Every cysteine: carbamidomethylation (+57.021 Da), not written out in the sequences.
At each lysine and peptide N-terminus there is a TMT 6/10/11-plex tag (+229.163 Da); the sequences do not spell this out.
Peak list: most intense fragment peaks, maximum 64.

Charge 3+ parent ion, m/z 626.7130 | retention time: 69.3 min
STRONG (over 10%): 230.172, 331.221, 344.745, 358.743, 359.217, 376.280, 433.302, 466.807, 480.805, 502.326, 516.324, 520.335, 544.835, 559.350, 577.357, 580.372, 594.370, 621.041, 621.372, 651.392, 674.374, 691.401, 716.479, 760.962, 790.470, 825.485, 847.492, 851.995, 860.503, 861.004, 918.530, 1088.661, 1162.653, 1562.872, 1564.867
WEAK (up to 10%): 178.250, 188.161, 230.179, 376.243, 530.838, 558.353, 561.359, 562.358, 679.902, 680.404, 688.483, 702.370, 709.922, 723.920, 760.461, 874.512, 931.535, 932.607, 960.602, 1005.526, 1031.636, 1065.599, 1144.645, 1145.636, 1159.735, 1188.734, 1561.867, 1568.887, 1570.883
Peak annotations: 376.280 y1 +K | 433.302 y2 +G | 520.335 y3 +S | 577.357 y4 +G | 691.401 y5 +N | 790.470 y6 +V | 847.492 y7 +G | 918.530 y8 +A | 1065.599 y9 +F | 1162.653 y10 +P | 760.461 y11^2 +K | 359.217 b1 +E | 716.479 b2 +K | 358.743 b2^2 | 960.602 b4 +PF | 480.805 b4^2 | 1031.636 b5 +A | 516.324 b5^2 | 1088.661 b6 +G | 544.835 b6^2 | 594.370 b7^2 +V | 651.392 b8^2 +N | 679.902 b9^2 +G | 502.326 y3-H2O | 559.350 y4-H2O | 674.374 y5-NH3 | 1144.645 y10-H2O | 1145.636 y10-NH3 | 331.221 a1 | 688.483 a2 | 932.607 a4 | 621.041 parent-NH3^3 | 230.172 cleaved tag | 621.372 parent-NH3^3+i | 680.404 b9^2+i | 760.962 y11^2+i
Best hit: EKPFAGVNGSGK
Confidence: 0.99
Next best: -
Calculated monoisotopic mass: 1877.0979 Da
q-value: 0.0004
Termini: one end was not made by the enzyme
Residues the ladder does not order: none

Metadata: Organism: Desulfitobacterium hafniense DCB-2. Recorded for this sample: strain: DCB-2; material: cells; extract: OFF-Gel peptide fraction; fraction: 11. Digestion protease: trypsin. Instrument and fragmentation method: Orbitrap Fusion Lumos, HCD.